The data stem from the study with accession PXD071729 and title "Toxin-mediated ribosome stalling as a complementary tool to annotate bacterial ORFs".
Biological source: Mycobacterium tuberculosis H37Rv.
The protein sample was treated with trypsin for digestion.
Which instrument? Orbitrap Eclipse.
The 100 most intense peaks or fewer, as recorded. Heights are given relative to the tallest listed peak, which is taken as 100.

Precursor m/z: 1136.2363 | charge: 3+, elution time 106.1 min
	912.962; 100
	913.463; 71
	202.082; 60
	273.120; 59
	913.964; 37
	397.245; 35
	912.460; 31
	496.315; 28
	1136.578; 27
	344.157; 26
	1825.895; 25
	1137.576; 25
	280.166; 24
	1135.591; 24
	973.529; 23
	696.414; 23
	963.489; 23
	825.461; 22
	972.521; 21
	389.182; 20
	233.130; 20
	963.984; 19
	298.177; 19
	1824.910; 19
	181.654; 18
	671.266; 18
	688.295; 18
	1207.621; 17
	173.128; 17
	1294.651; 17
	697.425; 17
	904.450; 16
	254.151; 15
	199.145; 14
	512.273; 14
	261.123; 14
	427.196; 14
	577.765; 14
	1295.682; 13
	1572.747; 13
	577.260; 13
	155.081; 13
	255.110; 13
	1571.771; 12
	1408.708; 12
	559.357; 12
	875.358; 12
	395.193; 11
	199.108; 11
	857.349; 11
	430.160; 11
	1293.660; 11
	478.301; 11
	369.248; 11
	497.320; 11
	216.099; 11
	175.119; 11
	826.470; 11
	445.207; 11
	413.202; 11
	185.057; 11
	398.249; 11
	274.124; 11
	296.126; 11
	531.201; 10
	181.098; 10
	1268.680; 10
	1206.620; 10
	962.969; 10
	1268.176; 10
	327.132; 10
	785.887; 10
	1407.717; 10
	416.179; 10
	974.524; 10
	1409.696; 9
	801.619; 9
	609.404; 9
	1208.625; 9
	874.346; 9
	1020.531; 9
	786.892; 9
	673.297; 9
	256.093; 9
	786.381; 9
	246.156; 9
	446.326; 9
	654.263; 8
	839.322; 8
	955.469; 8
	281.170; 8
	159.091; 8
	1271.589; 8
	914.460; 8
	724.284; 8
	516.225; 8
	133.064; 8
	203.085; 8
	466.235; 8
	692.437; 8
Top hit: NSAATNEADPTVVVLTPGVYNSAYFEHSLLAR, almost certain
Mods: none
Theoretical neutral mass: 3405.6841 Da
Cleavages seen: 18 of 31
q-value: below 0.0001
Taxon: Mycobacterium tuberculosis
Peak annotations: 175.12 y1, 185.06 b2-NH3, 202.08 b2, 203.09 b2 M+1, 246.16 y2, 254.15 PGV internal, 255.11 b3-H2O, 256.09 b3-NH3, 273.12 b3, 274.12 b3 M+1, 280.17 PTV-H2O internal, 281.17 PTV-H2O internal M+1, 298.18 PTV internal, 327.13 b4-NH3, 344.16 b4, 397.25 PTVV internal, 398.25 PTVV internal M+1, 413.20 DPTV internal, 416.18 ATNE internal, 427.20 b5-H2O, 430.16 NEAD internal, 445.21 b5, 496.32 PTVVV internal, 497.32 PTVVV internal M+1, 559.36 y5, 671.27 b7-NH3, 688.30 b7, 696.41 y6, 785.89 y13++, 825.46 y7, 826.47 y7 M+1, 874.35 b9, 912.46 y16++, 962.97 y17++, 972.52 y8, 973.53 y8 M+1, 974.52 y8 M+2, 1206.62 y10, 1293.66 y11, 1407.72 y12, 1408.71 y12 M+1, 1572.75 b30-NH3++